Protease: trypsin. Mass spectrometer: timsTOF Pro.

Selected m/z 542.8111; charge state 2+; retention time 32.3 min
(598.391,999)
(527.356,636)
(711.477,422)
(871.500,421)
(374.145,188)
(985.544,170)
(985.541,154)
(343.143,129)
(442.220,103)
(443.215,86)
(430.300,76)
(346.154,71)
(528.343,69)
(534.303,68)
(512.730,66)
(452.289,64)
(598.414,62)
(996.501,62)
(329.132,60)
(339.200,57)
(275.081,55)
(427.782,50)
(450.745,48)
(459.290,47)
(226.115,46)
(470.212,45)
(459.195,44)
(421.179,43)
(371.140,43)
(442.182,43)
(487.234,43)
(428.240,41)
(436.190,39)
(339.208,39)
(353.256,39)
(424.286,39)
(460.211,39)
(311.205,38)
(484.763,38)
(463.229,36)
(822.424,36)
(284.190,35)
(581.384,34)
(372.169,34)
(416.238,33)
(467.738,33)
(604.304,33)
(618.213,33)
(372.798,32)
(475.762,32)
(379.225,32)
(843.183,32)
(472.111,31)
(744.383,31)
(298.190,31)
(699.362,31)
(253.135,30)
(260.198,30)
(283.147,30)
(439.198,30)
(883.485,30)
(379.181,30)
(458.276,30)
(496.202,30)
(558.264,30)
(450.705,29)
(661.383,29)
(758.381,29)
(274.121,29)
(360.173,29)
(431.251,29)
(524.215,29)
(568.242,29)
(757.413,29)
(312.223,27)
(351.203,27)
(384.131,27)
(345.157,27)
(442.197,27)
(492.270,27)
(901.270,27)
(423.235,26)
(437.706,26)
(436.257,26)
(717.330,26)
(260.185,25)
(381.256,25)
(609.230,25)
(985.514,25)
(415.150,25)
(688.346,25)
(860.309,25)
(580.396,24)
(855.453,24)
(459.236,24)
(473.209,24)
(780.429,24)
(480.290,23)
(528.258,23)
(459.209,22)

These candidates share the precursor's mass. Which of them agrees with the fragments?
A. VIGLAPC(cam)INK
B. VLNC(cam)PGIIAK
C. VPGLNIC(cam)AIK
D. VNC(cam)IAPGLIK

VNC(cam)IAPGLIK, candidate D.

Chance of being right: 99%
Fragment ions: 260.198 -> y2, 274.121 -> internal C(cam)I, 275.081 -> internal NC(cam), 339.200 -> internal IAPG, 345.157 -> internal C(cam)IA, 346.154 -> a3, 374.145 -> b3, 430.300 -> y4, 436.257 -> y8 2+, 459.236 -> a4, 470.212 -> b4-NH3, 484.763 -> y9-NH3 2+, 487.234 -> b4, 527.356 -> y5, 534.303 -> precursor-NH3 2+, 558.264 -> b5, 598.391 -> y6, 711.477 -> y7, 871.500 -> y8, 985.544 -> y9